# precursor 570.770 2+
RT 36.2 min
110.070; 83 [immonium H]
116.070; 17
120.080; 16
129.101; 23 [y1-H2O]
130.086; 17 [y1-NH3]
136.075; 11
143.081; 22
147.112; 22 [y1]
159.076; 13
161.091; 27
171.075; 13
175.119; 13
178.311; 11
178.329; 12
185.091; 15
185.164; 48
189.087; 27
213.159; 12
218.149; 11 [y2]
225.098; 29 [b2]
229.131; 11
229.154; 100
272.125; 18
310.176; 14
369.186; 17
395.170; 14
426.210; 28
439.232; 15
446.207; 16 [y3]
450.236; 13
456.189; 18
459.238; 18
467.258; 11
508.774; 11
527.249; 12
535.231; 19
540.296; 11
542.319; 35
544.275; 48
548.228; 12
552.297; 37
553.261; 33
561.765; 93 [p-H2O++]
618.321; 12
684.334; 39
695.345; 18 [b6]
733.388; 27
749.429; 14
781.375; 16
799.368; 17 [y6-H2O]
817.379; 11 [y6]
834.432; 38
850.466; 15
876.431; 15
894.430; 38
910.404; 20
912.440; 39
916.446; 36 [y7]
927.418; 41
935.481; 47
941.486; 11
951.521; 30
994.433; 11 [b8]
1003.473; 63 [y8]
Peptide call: HSVEELC(+125.05)AK
Confidence in the match: firm
Modifications: N-ethylmaleimide on C7 | Matched intensity: 28% | Cleavages seen: 6 of 8 | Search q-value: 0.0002 | Precursor neutral mass: 1139.525 Da | Termini: one end was not made by the enzyme | Order taken from the database: E4-L6

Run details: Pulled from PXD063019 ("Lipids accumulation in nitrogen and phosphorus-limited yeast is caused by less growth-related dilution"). The study's record names Yarrowia lipolytica and Rhodotorula toruloides. Conditions of this sample: strain: IFO0880; material: cells; method: label-free data-dependent acquisition, Orbitrap Fusion Lumos. The protease used was trypsin. MS/MS fragmentation: HCD.